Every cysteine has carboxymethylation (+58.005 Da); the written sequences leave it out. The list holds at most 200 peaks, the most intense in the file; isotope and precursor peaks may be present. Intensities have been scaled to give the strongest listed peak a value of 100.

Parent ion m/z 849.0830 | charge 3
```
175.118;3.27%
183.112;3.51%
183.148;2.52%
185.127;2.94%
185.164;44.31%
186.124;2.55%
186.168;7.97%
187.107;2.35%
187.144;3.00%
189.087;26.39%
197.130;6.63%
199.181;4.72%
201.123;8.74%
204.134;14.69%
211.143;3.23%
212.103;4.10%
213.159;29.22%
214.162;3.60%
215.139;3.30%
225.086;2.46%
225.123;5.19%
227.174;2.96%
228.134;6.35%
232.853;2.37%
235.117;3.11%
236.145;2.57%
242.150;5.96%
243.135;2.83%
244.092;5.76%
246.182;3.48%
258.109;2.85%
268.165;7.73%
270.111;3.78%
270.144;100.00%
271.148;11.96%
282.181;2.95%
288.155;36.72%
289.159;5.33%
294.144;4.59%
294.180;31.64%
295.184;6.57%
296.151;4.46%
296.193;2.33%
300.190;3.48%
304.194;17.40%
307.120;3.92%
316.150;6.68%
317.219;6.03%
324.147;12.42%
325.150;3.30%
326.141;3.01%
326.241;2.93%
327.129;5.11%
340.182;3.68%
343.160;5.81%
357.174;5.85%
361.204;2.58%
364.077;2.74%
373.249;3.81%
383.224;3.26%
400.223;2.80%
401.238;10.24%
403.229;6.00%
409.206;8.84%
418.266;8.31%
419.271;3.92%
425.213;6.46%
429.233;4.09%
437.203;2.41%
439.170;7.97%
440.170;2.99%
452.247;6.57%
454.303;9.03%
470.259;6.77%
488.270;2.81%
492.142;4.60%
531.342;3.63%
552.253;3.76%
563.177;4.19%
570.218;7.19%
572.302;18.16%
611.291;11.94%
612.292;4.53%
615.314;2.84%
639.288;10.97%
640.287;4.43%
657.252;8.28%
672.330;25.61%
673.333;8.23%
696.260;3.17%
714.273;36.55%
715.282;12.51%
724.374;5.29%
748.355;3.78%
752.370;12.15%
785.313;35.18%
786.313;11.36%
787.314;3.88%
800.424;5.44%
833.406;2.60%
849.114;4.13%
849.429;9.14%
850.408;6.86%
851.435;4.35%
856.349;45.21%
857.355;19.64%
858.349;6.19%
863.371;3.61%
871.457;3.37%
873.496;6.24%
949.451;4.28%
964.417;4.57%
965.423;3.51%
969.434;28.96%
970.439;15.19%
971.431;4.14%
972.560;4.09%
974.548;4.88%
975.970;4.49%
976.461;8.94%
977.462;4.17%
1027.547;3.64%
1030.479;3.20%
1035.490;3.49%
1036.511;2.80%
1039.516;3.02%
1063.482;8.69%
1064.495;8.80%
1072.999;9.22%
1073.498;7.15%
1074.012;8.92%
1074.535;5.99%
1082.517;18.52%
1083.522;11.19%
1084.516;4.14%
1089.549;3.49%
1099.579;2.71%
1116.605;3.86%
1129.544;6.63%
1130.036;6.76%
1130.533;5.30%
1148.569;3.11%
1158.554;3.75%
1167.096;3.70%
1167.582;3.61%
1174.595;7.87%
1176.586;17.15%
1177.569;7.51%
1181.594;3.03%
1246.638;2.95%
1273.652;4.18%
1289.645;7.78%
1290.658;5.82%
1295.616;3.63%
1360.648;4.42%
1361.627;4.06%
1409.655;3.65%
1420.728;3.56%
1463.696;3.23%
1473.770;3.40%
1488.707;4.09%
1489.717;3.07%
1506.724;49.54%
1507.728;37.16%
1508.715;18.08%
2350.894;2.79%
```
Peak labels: 183.11 = int(TV-18); 185.13 = int(LA); 189.09 = b2; 199.18 = int(LL-28); 201.12 = int(TV); 212.10 = int(PN); 227.17 = int(LL); 235.12 = int(HP); 270.14 = b3-18; 271.15 = b3-18 isotope; 282.18 = int(VLS-18); 288.16 = b3; 289.16 = b3 isotope; 294.18 = y2; 295.18 = y2 isotope; 296.15 = int(WH-28); 300.19 = int(VLS); 316.15 = int(SLD); 324.15 = int(WH); 325.15 = int(WH) isotope; 364.08 = int(SCD); 383.22 = b4-18; 401.24 = b4; 409.21 = y3; 425.21 = int(PNNV); 429.23 = int(LSLD); 439.17 = int(DWH); 440.17 = int(DWH) isotope; 470.26 = b5-18; 488.27 = b5; 552.25 = int(LDWH); 570.22 = y4; 657.25 = y5; 696.26 = y6-18; 714.27 = y6; 715.28 = y6 isotope; 785.31 = y7; 786.31 = y7 isotope; 787.31 = y7 2nd isotope; 856.35 = y8; 857.36 = y8 isotope; 969.43 = y9; 970.44 = y9 isotope; 1039.52 = b9; 1064.50 = y10-18; 1073.00 = y19^2+; 1073.50 = y19^2+ isotope; 1082.52 = y10; 1083.52 = y10 isotope; 1084.52 = y10 2nd isotope; 1129.54 = y20^2+; 1130.04 = y20^2+ isotope; 1130.53 = y20^2+ 2nd isotope; 1181.59 = y11; 1295.62 = y12; 1409.66 = y13; 1488.71 = y14-18; 1489.72 = y14-18 isotope; 1506.72 = y14; 1507.73 = y14 isotope
Best match: STVLSLDWHPNNVLLAAGSCDFK
Confidence: firm
Chemical formula: C113H173N29O36S; Bond coverage: 17 of 22; Order taken from the database: S1-T2, L6-H9, F22-K23
Probable second peptide in the scan: VILDCERDKVNDIVDQVITIGK, charge 3, m/z 848.45; its peaks: 204.13 = y2; 213.16 = b2; 317.22 = y3; 326.24 = b3; 418.27 = y4; 873.50 = y8

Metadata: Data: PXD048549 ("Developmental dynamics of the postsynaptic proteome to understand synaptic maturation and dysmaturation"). Organisms in this study: Callithrix jacchus and Mus musculus. For digestion, trypsin was used. Instrument used: Q Exactive HF-X. Fragmentation used: HCD.